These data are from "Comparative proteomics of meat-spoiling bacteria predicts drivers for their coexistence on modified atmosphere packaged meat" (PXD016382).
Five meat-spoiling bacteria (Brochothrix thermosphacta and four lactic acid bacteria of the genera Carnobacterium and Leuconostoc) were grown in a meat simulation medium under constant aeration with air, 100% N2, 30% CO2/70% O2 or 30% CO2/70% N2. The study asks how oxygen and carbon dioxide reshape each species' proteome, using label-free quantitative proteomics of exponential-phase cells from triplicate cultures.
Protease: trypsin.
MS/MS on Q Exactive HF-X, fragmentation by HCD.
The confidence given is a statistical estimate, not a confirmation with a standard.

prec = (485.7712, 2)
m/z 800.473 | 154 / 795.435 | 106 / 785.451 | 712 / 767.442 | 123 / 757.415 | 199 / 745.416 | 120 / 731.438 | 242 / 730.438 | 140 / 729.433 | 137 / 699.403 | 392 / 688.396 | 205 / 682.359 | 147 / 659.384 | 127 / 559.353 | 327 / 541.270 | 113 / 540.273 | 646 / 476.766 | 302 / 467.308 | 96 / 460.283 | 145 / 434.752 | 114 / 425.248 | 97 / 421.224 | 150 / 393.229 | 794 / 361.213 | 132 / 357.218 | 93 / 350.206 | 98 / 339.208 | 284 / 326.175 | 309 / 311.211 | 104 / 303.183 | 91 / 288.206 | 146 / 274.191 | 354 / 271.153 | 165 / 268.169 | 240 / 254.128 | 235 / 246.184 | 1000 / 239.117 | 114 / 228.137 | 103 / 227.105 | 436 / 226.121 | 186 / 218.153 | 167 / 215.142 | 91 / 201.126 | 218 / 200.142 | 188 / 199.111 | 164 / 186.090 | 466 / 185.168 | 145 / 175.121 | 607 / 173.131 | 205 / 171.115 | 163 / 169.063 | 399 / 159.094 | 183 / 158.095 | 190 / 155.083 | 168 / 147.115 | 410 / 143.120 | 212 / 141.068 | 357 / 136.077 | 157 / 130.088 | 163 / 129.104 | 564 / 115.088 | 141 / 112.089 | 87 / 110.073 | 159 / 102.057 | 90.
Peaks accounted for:
m/z 102.057: imm. E
m/z 129.104: y1-H2O
m/z 130.088: y1-NH3
m/z 147.115: y1
m/z 158.095: a2
m/z 169.063: b2-NH3
m/z 186.090: b2
m/z 246.184: y2
m/z 326.175: internal-PEV
m/z 361.213: y3
m/z 393.229: y7^2+
m/z 425.248: internal-PEVV
m/z 460.283: y4
m/z 476.766: precursor-H2O^2+
m/z 540.273: internal-PEVVD
m/z 559.353: y5
m/z 688.396: y6
m/z 767.442: y7-H2O
m/z 785.451: y7
What it could be:
1) ANPEVVDVK (firm)
PTMs: none
Formula: C42H71N11O15
Mass error: +15.2 ppm
Backbone bonds with an ion: 7 of 8
Measured neutral mass: 969.528 Da